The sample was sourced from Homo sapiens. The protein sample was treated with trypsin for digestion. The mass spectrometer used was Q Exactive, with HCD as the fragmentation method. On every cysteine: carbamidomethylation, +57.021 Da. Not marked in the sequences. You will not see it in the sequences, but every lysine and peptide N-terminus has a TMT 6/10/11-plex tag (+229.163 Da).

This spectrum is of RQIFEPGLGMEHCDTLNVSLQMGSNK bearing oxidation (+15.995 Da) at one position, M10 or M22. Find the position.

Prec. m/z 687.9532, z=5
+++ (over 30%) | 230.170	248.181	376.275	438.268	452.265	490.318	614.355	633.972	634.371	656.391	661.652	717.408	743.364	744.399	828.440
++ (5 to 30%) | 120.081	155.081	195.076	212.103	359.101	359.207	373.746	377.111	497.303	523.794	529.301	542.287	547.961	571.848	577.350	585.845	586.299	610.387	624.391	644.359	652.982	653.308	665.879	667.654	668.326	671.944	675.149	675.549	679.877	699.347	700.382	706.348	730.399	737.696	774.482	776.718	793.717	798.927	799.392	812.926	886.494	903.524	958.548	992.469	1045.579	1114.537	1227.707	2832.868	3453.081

ion(s): b14(3+) at 633.972, b17(3+) at 743.364 and b11(2+) at 744.399 | fits: M22 | does not fit: M10. Site = M22; peptide = RQIFEPGLGMEHCDTLNVSLQM(+15.99)GSNK.

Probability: 99%
Ion assignments: 744.399 -> b11(2+), 614.355 -> b9(2+), 230.170 -> cleaved tag, 633.972 -> b14(3+), 490.318 -> y2, 634.371 -> y4, 452.265 -> b5(2+), 376.275 -> y1, 717.408 -> y5-CH4SO, 743.364 -> b17(3+), 679.877 -> b10(2+), 542.287 -> b12(3+), 585.845 -> b8(2+), 1045.579 -> y8-CH4SO, 529.301 -> b7(2+), 903.524 -> b5, 667.654 -> b15(3+), 812.926 -> b12(2+), 577.350 -> y3, 886.494 -> b5-NH3, 120.081 -> imm(F), 1114.537 -> b17(2+), 1227.707 -> b9, 497.303 -> b2-NH3, 377.111 -> internal-CDT, 958.548 -> y7-CH4SO, 610.387 -> b3-NH3, 675.149 -> p-CH4SO(5+), 359.101 -> internal-CDT-H2O, 774.482 -> b4, 992.469 -> b15-NH3(2+), 793.717 -> y19(3+), 155.081 -> internal-PG